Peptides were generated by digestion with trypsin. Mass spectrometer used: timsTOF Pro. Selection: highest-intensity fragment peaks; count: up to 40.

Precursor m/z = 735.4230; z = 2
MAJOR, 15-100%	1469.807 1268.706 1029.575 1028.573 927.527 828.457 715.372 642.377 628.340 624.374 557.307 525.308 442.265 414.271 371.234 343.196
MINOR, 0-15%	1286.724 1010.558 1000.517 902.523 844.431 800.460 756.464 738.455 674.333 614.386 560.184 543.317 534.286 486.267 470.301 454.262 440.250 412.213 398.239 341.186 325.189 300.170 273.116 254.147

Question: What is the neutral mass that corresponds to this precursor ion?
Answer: Applying (m/z − 1.00728) × 2 yields 1468.831 Da.

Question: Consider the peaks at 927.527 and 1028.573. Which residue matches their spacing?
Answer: Taking the difference yields 101.046, in agreement with threonine (T), residue mass 101.048.

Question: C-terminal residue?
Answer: Arginine, written R.

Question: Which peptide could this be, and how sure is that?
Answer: LASAVTVLSAADPVR (firm)

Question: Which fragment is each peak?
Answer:
mz,ion
254.147,b3-H2O
325.189,b4-H2O
343.196,b4
414.271,a5
442.265,b5
486.267,y4
525.308,b6-H2O
543.317,b6
557.307,y5
614.386,a7
624.374,b7-H2O
628.340,y6
642.377,b7
715.372,y7
828.457,y8
927.527,y9
1010.558,y10-H2O
1028.573,y10
1029.575,y10 13C

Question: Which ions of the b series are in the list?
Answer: b4, b5, b6 and b7.

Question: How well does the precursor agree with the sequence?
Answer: The mass error is +4.4 ppm, as the calculated m/z is 735.4197.